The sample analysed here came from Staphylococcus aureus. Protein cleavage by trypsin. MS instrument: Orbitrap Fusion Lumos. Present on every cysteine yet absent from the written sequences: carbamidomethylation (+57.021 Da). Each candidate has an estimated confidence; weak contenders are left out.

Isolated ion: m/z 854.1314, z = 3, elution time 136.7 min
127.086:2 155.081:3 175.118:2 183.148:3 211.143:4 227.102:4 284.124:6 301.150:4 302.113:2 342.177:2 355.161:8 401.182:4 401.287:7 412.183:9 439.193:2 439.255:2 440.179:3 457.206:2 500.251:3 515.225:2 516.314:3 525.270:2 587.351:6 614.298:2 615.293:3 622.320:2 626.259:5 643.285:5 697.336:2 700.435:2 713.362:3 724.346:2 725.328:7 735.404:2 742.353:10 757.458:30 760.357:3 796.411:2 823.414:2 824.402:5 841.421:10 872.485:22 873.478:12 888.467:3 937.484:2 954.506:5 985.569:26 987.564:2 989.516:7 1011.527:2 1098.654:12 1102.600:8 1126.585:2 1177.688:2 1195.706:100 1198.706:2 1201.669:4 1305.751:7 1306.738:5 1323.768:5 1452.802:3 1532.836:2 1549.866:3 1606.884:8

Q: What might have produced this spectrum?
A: QNVDWVVIGPEQPLIDGLADILR
Confidence: almost certain, 99%

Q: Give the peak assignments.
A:
- 175.118: y1
- 401.287: y3
- 516.314: y4
- 587.351: y5
- 700.435: y6
- 757.458: y7
- 872.485: y8
- 985.569: y9
- 1098.654: y10
- 1195.706: y11
- 1323.768: y12
- 1452.802: y13
- 1549.866: y14
- 1606.884: y15
- 342.177: b3
- 457.206: b4
- 643.285: b5
- 742.353: b6
- 841.421: b7
- 954.506: b8
- 1011.527: b9
- 1177.688: y11-18
- 1305.751: y12-18
- 1306.738: y12-17
- 1532.836: y14-17
- 439.193: b4-18
- 440.179: b4-17
- 626.259: b5-17
- 724.346: b6-18
- 725.328: b6-17
- 823.414: b7-18
- 824.402: b7-17
- 937.484: b8-17
- 615.293: a5
- 127.086: int GP-28
- 155.081: int GP
- 183.148: int PL-28
- 211.143: int PL
- 227.102: int PE
- 284.124: int GPE
- 302.113: int DW
- 355.161: int PEQ
- 401.182: int VDW
- 412.183: int GPEQ
- 439.255: int PLID
- 500.251: int VDWV
- 515.225: int NVDW

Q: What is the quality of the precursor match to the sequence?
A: Theory gives m/z 854.1305; the error is then +1.0 ppm.

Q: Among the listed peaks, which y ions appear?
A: y1, y3, y4, y5, y6, y7, y8, y9, y10, y11, y12, y13, y14 and y15.

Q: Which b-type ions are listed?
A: b3, b4, b5, b6, b7, b8 and b9.

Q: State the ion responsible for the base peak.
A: Peak at m/z 1195.706, assigned y11: the last 11 residues (PLIDGLADILR), charge 1+.